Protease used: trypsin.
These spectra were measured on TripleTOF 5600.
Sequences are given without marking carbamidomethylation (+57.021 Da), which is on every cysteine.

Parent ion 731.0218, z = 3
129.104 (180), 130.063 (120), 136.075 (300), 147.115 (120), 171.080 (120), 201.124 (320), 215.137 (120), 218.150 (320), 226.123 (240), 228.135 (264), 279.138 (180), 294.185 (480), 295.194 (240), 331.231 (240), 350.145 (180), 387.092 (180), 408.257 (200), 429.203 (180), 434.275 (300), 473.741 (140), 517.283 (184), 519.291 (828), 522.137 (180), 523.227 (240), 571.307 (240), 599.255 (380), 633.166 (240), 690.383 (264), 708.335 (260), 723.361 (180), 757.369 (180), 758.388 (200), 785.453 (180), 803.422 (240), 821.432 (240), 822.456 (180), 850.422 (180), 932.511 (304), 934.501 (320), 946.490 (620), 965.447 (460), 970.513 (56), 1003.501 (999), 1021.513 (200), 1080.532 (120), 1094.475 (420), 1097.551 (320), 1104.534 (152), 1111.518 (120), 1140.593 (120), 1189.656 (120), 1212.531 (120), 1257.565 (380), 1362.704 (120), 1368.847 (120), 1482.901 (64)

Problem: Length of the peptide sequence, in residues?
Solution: Number of residues: 17.

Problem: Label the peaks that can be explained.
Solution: 129.104 -> y1-H2O; 136.075 -> imm(Y); 147.115 -> y1; 201.124 -> y2-NH3; 218.150 -> y2; 331.231 -> y3; 690.383 -> y6; 708.335 -> b5; 803.422 -> b6-H2O; 821.432 -> b6; 850.422 -> y7; 934.501 -> b7; 965.447 -> y8; 1080.532 -> b8-NH3; 1094.475 -> y9; 1097.551 -> b8; 1257.565 -> y10

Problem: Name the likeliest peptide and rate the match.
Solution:
* TKYWELIYEDCMDLIAK | 0.99

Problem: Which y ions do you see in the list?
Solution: y1, y2, y3, y6, y7, y8, y9 and y10.

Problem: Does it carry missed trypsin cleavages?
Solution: Cleavage did not occur after K2; the total is 1.

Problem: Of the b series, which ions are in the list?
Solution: b5, b6, b7 and b8.

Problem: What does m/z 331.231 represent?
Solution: m/z 331.231 is assigned as y3, that is, the last 3 residues (IAK), charge 1+.